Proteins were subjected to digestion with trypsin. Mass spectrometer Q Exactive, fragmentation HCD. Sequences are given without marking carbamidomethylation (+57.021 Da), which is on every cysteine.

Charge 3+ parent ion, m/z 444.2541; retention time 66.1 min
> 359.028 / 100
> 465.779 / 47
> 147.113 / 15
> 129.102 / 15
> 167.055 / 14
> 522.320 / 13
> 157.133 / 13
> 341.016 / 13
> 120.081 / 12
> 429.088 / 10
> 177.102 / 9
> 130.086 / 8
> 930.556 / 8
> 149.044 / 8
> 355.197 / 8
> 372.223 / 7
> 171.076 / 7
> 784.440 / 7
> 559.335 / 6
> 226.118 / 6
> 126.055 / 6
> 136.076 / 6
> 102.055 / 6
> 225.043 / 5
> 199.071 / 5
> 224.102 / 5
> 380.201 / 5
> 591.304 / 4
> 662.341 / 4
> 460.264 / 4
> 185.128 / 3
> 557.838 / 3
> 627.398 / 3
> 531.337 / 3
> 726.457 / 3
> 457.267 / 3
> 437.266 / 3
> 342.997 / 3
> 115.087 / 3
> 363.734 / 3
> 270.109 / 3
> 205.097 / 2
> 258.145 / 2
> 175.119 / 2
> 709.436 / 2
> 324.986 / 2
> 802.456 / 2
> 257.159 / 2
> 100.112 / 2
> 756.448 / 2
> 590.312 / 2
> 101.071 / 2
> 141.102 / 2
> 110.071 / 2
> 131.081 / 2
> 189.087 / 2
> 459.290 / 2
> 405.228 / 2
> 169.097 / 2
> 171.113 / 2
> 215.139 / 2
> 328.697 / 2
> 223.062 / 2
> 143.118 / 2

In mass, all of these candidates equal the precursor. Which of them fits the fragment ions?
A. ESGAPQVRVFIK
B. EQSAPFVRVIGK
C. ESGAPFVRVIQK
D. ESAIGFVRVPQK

Option D. Matched fragment ions of the b and y series: 2 for A, 1 for B, 2 for C and 10 for D.

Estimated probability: 99%
Peak annotations:
101.071: Q immonium
102.055: a1
120.081: F immonium
129.102: y1-H2O
130.086: y1-NH3
147.113: y1
189.087: a2
199.071: b2-H2O
257.159: y2-H2O
258.145: y2-NH3
270.109: b3-H2O
355.197: y3-NH3
363.734: y6^2
372.223: y3
437.266: y7^2
457.267: y8-NH3^2
460.264: int. GFVR
465.779: y8^2
522.320: y9^2
557.838: y10^2
627.398: y5
709.436: y6-NH3
726.457: y6
930.556: y8